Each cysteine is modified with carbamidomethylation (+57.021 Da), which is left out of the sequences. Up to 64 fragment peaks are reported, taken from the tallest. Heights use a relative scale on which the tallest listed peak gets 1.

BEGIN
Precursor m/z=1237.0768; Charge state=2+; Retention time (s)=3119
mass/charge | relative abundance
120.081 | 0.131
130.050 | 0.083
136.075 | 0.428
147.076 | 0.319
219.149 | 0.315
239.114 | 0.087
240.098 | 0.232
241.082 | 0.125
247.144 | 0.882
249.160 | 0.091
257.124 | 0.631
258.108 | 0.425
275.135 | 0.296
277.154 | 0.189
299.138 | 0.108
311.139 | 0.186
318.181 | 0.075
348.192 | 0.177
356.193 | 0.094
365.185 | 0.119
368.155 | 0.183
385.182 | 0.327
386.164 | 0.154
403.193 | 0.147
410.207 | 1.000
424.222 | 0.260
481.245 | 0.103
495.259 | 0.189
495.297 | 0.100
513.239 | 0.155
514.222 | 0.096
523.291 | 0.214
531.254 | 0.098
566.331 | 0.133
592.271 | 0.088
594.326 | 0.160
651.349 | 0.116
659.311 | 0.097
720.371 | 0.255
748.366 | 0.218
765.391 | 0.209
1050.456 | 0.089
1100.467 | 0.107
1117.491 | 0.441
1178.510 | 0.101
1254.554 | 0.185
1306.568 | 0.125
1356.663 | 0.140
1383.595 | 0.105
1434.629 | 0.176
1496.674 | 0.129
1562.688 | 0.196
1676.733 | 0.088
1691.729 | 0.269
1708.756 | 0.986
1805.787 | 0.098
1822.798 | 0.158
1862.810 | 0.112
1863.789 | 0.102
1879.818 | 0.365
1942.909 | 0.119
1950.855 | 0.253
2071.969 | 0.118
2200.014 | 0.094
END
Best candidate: VFYLAGNPDIEHPETMQQQQQ
Assignment confidence: almost certain
Alternative assignments: none
Modifications: none | Monoisotopic mass: 2472.1380 Da | Backbone bonds with an ion: 15 of 20 | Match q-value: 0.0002 | Precursor neutral mass: 2472.139 Da | Peptide ends: one end was not made by the enzyme | Order not fixed by the main ion series: V1-F2, P8-D9, P13-M16
Fragment ions: 147.076: y1, 275.135: y2, 403.193: y3, 531.254: y4, 659.311: y5, 1117.491: y9, 1254.554: y10, 1383.595: y11, 1496.674: y12, 1708.756: y14, 1822.798: y15, 1879.818: y16, 1950.855: y17, 247.144: b2, 410.207: b3, 523.291: b4, 594.326: b5, 651.349: b6, 765.391: b7, 1356.663: b12, 1942.909: b17, 130.050: y1-17, 257.124: y2-18, 258.108: y2-17, 385.182: y3-18, 386.164: y3-17, 513.239: y4-18, 514.222: y4-17, 1100.467: y9-17, 1691.729: y14-17, 1805.787: y15-17, 1862.810: y16-17, 748.366: b7-17, 219.149: a2, 495.297: a4, 566.331: a5, 249.160: int(YL-28), 277.154: int(YL), 311.139: int(FY), 348.192: int(YLA), 356.193: int(LAGN), 424.222: int(FYL), 495.259: int(FYLA), 592.271: int(PDIEH), 120.081: immonium F, 136.075: immonium Y

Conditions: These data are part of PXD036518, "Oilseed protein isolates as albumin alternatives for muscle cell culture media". Recorded for this sample: organism: Glycine max; material: soybean protein isolate; extract: alkaline extraction, acid precipitation, soluble at pH 7.2, ultrafiltration 3 kDa. Enzymatic digestion was performed using trypsin. Acquisition: HCD on Orbitrap Exploris 480.